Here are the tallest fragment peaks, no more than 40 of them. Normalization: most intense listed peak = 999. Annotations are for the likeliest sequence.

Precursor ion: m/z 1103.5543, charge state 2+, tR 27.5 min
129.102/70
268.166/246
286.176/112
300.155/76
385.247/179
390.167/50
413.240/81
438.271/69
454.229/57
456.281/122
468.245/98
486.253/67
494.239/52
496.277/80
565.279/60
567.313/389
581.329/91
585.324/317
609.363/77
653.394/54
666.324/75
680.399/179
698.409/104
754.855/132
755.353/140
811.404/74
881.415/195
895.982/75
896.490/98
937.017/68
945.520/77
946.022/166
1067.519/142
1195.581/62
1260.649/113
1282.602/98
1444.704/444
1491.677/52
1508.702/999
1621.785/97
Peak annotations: {"y4": 494.239, "y5": 565.279, "y6": 666.324, "y8": 881.415, "y10": 1067.519, "y11": 1195.581, "y12": 1282.602, "y14": 1508.702, "y14++": 754.855, "y15": 1621.785, "y15++": 811.404, "b3": 286.176, "b4": 385.247, "b5": 456.281, "b6": 585.324, "b7": 698.409, "y14-CH4SO": 1444.704, "y14-NH3": 1491.677, "b3-H2O": 268.166, "b5-H2O": 438.271, "b6-H2O": 567.313, "b7-H2O": 680.399, "int(VAE)": 300.155, "int(IVAE)": 413.240, "y14++ iso1": 755.353}
Sequence: ATIVAELPESQSVSQTATM(+15.99)AR
Reliability: 0.99
Precursor error: -0.3 ppm; Explained intensity: 78%; Protein match: Ice-binding protein C-terminal domain-containing protein (Amuc_0789, B2UQ88); Location: 7-27; Measured neutral mass: 2205.094 Da; Termini: one end was not made by the enzyme

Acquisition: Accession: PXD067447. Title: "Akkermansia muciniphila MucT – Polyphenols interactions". The sample analysed here came from Akkermansia muciniphila ATCC BAA-835. Sample conditions: strain: MucT (ATCC BAA-835); material: cells; medium: basal medium; treatment: vehicle control; time: 12 h. The peptides result from digestion with trypsin. The peptide ions were fragmented by HCD; the mass spectrometer was Orbitrap Exploris 480.